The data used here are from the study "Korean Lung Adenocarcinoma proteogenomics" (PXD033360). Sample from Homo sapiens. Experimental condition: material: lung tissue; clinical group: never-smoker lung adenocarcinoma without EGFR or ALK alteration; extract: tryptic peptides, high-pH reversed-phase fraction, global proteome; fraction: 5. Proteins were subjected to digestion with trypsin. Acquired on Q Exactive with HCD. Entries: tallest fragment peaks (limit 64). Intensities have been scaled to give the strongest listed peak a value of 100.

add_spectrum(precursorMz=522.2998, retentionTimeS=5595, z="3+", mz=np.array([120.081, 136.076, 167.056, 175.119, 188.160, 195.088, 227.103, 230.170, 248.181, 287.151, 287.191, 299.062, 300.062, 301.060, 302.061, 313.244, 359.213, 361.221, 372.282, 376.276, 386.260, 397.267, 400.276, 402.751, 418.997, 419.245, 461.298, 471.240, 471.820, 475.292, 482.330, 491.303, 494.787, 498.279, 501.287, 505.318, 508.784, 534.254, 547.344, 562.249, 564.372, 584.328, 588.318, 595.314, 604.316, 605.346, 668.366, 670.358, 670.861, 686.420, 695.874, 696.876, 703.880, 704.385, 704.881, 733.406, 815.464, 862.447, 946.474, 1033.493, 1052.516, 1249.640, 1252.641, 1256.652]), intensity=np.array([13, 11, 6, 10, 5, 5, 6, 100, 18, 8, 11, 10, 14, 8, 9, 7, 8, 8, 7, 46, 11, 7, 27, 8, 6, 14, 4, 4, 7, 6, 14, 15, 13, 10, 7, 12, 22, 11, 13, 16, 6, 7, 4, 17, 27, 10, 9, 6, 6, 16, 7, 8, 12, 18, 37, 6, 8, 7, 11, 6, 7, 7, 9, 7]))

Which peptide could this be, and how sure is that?
- [+229.1629]-GIFREQNDK[+229.1629]: very high, 99%

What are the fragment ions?
120.081 = imm(F); 230.170 = cleaved tag; 287.191 = b1; 372.282 = a2; 376.276 = y1; 400.276 = b2; 491.303 = y2; 547.344 = b3; 588.318 = y3-NH3; 595.314 = b8++; 605.346 = y3; 686.420 = b4-NH3; 733.406 = y4; 815.464 = b5-NH3; 862.447 = y5

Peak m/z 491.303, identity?
The peak at m/z 491.303 belongs to y2, i.e. the last 2 residues (DK), charge 1+.

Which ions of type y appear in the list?
y1, y2, y3, y4 and y5.

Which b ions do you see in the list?
b1, b2, b3 and b8.

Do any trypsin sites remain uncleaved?
1, after R4.